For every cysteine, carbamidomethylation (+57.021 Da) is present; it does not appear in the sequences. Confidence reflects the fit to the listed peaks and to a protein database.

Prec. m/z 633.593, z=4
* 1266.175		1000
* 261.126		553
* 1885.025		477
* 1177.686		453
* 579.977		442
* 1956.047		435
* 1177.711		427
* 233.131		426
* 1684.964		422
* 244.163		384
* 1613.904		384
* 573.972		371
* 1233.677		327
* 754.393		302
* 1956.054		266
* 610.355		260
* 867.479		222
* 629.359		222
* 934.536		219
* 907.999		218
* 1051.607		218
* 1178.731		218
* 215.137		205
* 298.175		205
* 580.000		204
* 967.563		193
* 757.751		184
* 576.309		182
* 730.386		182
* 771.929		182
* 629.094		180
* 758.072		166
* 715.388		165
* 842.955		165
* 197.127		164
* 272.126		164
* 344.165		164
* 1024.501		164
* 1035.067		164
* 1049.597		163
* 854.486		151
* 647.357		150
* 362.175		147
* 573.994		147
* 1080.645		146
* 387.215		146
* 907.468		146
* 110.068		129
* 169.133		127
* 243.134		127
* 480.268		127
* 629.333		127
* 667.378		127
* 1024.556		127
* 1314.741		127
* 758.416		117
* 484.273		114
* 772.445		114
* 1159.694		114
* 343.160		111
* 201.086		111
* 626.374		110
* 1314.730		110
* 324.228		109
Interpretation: M(ox)LTTLAAEAALDHPLLVERPEPK
Conf.: 0.99
Alternatives: none in contention
PTMs: oxidation on M1 | Elemental formula: C112H187N29O35S | Monoisotopic mass: 2530.3465 Da | Share of listed intensity explained: 54% | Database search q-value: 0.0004 | Measured neutral mass: 2530.343 Da
Identified fragments:
| m/z | ion |
|---|---|
| 244.163 | y2 |
| 626.374 | y5 |
| 854.486 | y7 |
| 967.563 | y8 |
| 484.273 | y8++ |
| 1080.645 | y9 |
| 1177.686 | y10 |
| 1314.741 | y11 |
| 715.388 | y12++ |
| 771.929 | y13++ |
| 1613.904 | y14 |
| 1684.964 | y15 |
| 1885.025 | y17 |
| 1956.054 | y18 |
| 1035.067 | y19++ |
| 757.751 | y21+++ |
| 261.126 | b2 |
| 362.175 | b3 |
| 576.309 | b5 |
| 1159.694 | y10-H2O |
| 197.127 | b2-CH4SO |
| 298.175 | b3-CH4SO |
| 344.165 | b3-H2O |
| 233.131 | a2 |
| 629.094 | p-H2O++++ |
| 629.333 | p-NH3++++ |
| 1266.175 | p++ |
| 201.086 | internal AE |
| 215.137 | internal LT |
| 272.126 | internal AAE |
| 324.228 | internal PLL |
| 343.160 | internal AAEA |

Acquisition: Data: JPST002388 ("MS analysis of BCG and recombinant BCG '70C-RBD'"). Sample conditions: organism: Mycobacterium bovis BCG; medium: Sauton medium; extract: SDS-PAGE gel band, in-gel trypsin digest. The proteins had been digested by trypsin. Recorded on TripleTOF 5600.